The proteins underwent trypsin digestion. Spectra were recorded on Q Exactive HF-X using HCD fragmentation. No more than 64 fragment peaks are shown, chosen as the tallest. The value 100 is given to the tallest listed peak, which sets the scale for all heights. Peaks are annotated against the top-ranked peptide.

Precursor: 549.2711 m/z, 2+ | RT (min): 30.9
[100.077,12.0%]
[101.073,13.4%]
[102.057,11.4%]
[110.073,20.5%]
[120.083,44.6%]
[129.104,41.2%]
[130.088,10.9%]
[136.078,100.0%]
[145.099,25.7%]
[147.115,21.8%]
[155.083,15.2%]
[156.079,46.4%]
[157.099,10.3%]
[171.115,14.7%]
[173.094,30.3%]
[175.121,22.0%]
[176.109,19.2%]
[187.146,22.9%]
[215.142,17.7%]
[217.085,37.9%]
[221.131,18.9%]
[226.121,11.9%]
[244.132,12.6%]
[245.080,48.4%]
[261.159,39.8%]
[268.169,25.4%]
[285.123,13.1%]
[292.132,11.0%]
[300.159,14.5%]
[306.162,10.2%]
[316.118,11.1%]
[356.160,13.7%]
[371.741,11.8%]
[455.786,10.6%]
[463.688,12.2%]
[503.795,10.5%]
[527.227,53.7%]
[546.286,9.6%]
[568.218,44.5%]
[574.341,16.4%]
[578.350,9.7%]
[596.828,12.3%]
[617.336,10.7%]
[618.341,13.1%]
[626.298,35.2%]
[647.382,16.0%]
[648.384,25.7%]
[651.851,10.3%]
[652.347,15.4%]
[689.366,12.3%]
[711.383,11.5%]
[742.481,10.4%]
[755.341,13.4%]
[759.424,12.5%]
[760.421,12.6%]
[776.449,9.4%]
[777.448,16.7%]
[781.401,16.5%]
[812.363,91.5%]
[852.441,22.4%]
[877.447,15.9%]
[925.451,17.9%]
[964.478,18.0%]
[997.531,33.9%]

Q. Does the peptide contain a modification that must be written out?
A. Negative.

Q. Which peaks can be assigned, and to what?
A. 102.06 [immonium E], 110.07 [immonium H], 145.10 [a2], 155.08 [b2-H2O], 156.08 [y1], 173.09 [b2], 268.17 [b3-H2O], 285.12 [y2], 300.16 [int. IGE], 356.16 [y3], 527.23 [y5], 626.30 [y6], 755.34 [y7], 812.36 [y8], 925.45 [y9]

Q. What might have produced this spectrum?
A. ATIGEVGNAEH (0.99)